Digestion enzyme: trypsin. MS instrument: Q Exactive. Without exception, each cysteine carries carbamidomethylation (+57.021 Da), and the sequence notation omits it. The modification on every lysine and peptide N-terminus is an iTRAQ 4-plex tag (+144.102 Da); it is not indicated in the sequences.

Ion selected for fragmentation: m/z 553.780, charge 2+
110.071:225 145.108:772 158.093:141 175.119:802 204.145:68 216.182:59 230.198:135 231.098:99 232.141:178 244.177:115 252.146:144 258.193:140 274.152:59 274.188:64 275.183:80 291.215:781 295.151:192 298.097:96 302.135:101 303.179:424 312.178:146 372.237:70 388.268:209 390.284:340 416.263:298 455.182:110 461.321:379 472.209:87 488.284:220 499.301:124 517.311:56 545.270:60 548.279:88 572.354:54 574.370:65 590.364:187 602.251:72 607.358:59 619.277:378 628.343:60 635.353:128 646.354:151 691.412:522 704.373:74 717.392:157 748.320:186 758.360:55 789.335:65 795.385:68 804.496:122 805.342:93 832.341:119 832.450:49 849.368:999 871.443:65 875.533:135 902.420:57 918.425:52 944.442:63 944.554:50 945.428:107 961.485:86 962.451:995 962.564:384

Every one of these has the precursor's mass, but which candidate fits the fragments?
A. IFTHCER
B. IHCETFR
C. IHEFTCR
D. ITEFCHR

D, i.e. ITEFCHR. Matched b and y ions: 3 for A, 3 for B, 3 for C and 10 for D.

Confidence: 0.99
Labelled peaks: 110.071 imm H, 145.108 whole tag, 158.093 y1-17, 175.119 y1, 230.198 a1, 258.193 b1, 295.151 y2-17, 312.178 y2, 455.182 y3-17, 472.209 y3, 488.284 b3, 545.270 prec-17^2, 602.251 y4-17, 607.358 a4, 619.277 y4, 635.353 b4, 748.320 y5, 795.385 b5, 832.341 y6-17, 849.368 y6